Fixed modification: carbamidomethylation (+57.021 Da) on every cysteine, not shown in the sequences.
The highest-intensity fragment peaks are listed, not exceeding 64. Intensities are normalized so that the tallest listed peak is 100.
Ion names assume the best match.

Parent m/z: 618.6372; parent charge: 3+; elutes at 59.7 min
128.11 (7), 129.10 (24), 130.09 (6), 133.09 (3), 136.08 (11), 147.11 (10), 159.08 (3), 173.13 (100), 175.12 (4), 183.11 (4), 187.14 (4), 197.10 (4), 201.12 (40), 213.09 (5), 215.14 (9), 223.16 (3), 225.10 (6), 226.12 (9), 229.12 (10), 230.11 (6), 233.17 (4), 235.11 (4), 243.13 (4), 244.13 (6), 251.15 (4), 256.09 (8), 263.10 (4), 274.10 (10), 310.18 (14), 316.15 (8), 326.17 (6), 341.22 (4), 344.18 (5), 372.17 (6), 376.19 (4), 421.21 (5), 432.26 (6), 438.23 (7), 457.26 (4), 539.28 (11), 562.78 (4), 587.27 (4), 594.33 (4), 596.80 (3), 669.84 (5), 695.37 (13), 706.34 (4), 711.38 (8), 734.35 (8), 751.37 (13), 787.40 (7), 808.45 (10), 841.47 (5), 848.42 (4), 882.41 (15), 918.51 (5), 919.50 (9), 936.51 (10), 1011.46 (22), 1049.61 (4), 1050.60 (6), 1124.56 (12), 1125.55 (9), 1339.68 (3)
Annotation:
| m/z | ion |
|---|---|
| 159.08 | b2 |
| 175.12 | y1 |
| 256.09 | b3-H2O |
| 274.10 | b3 |
| 326.17 | int. LET-H2O |
| 344.18 | int. LET |
| 376.19 | y6++ |
| 432.26 | y3 |
| 562.78 | y9++ |
| 669.84 | y11++ |
| 734.35 | y12++ |
| 751.37 | y6 |
| 848.42 | y14++ |
| 882.41 | y7 |
| 1011.46 | y8 |
| 1124.56 | y9 |
Call: ASDLETLIEMGFDKER [firm, 99%]
Theoretical neutral mass: 1852.8877 Da
Backbone bonds with an ion: 10 of 15
Protein's organism: Gibberella zeae
Residues the ladder does not order: A1-S2, T6-L7, G11-D13, K14-E15
Probable second peptide in the scan: SIDLDKDFIFSHIQLGVTQYK (4+), giving y1 147.11, b2 201.12, y2 310.18, b3 316.15, y3 438.23, y4 539.28, y6 695.37, y7 808.45, y8 936.51

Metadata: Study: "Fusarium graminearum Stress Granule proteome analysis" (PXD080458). Source species: Fusarium graminearum. Recorded for this sample: extract: stress granule-enriched fraction. The proteins were cleaved with trypsin. Spectra were acquired on Q Exactive.